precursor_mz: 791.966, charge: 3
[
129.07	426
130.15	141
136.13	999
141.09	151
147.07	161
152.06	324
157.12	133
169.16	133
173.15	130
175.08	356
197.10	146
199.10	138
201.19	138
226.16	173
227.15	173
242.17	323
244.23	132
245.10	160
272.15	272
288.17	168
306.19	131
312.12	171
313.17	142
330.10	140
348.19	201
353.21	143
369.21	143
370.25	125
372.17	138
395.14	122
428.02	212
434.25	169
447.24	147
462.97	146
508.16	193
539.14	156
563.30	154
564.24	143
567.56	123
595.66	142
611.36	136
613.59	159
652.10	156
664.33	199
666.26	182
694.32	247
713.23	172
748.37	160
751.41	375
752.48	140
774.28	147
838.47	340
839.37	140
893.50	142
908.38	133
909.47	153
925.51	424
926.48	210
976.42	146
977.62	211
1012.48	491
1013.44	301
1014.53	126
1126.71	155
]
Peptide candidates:
1. IQQDS(+79.97)ES(+79.97)GDELSSSSTEQMR	fairly confident
Theoretical neutral mass: 2372.8717 Da
Explained intensity: 35%
Bonds covered: 10 of 19
Source protein: Rho GTPase-activating protein 12 (Arhgap12, Q8C0D4)
Organism: Mus musculus
Order not shown by the fragments: I1-Q2, Q3-L11
Fragment matches: 1012.48 [y9], 925.51 [y8], 751.41 [y6], 175.08 [y1], 838.47 [y7], 242.17 [b2], 1013.44 [y9 isotope], 926.48 [y8 isotope], 664.33 [y5], 434.25 [y3], 288.17 [y2-H2O], 748.37 [y14-H3PO4++], 563.30 [y4], 353.21 [b3-NH3], 752.48 [y6 isotope], 839.37 [y7 isotope], 157.12 [y1-H2O], 908.38 [y8-NH3], 306.19 [y2]

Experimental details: Taxon: Mus musculus. Analysis was carried out on Orbitrap Fusion Lumos. Fragment tolerance: 0.5 m/z.